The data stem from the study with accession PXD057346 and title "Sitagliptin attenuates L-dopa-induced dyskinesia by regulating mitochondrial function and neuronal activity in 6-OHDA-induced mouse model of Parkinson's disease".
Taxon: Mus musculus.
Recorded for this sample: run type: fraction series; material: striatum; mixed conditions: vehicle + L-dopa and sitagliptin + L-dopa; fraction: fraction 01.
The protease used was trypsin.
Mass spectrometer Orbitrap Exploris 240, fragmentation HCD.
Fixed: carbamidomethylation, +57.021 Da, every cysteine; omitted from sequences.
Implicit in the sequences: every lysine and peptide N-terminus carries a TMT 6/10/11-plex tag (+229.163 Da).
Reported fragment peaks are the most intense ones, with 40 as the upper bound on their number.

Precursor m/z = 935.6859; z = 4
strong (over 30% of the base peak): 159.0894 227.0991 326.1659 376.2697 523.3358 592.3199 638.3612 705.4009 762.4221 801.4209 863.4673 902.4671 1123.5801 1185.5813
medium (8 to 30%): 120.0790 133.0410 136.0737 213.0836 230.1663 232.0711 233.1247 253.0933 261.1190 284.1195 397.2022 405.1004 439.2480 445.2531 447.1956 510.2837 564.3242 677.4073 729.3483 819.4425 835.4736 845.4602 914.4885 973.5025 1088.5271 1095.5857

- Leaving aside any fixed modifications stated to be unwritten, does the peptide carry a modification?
  Yes, oxidation on M10.

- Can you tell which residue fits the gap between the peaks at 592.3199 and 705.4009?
  The step is 113.0810; leucine or isoleucine (L/I) has residue mass 113.0841 and matches it.

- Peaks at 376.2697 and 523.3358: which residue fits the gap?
  The interval measures 147.0661 and matches phenylalanine (F), residue mass 147.0684.

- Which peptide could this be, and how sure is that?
  NTFIGTPYWM(+15.99)APEVIACDENPDATYDFK
Confidence: 99%
Not ruled out: -

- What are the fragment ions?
  immonium F at 120.0790; immonium C(cam) at 133.0410; immonium Y at 136.0737; immonium W at 159.0894; internal-PD at 213.0836; internal-PE at 227.0991; cleaved tag at 230.1663; internal-AC at 232.0711; internal-PY-CO at 233.1247; internal-PY at 261.1190; internal-PDA at 284.1195; internal-PEV at 326.1659; y1 at 376.2697; internal-APEV at 397.2022; internal-CDE at 405.1004; internal-PEVI at 439.2480; b2 at 445.2531; internal-PYW at 447.1956; internal-PEVIA at 510.2837; y2 at 523.3358; a3 at 564.3242; b3 at 592.3199; y3 at 638.3612; a4 at 677.4073; b4 at 705.4009; b5 at 762.4221; y4 at 801.4209; a6 at 835.4736; b6-H2O at 845.4602; b6 at 863.4673; y5 at 902.4671; y6 at 973.5025; y7 at 1088.5271; a8 at 1095.5857; b8 at 1123.5801; y8 at 1185.5813

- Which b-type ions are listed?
  b2, b3, b4, b5, b6 and b8.